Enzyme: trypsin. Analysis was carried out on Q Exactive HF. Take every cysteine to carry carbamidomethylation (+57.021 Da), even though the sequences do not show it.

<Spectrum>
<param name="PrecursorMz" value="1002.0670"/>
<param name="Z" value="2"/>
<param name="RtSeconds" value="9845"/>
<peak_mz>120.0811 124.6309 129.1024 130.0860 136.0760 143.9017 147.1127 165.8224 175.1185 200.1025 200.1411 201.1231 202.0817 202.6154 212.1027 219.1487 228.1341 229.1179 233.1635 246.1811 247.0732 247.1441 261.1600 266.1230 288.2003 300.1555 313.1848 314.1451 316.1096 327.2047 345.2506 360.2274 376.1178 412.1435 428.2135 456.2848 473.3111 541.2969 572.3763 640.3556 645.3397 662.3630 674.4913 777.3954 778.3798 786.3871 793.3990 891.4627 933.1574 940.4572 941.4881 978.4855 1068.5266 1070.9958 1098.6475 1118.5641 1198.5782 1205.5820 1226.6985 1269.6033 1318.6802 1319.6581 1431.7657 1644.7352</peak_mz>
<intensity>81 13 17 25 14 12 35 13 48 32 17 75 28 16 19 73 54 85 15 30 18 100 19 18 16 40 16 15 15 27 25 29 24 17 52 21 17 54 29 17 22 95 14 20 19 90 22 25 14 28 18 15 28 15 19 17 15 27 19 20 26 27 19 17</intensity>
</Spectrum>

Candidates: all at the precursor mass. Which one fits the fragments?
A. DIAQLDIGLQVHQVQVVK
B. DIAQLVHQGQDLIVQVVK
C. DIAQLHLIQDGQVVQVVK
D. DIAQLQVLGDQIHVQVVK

B

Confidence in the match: high
Assignments: 147.1127 (y1 +K); 246.1811 (y2 +V); 345.2506 (y3 +V); 473.3111 (y4 +Q); 572.3763 (y5 +V); 1098.6475 (y10); 1226.6985 (y11 +Q); 229.1179 (b2 +DI); 300.1555 (b3 +A); 428.2135 (b4 +Q); 541.2969 (b5 +L); 640.3556 (b6 +V); 1205.5820 (b11); 1318.6802 (b12 +L); 1431.7657 (b13 +I); 129.1024 (y1-18); 130.0860 (y1-17); 456.2848 (y4-17); 201.1231 (a2); 313.1848 (int IAQ); 314.1451 (int QGQ); 327.2047 (int VQV)
Probable co-eluting peptide: VFIMDEAEQFMPNYLR/2 at m/z 1001.97, with 175.1185 (y1); 247.1441 (b2); 288.2003 (y2); 360.2274 (b3); 662.3630 (y5); 793.3990 (y6); 1068.5266 (y8)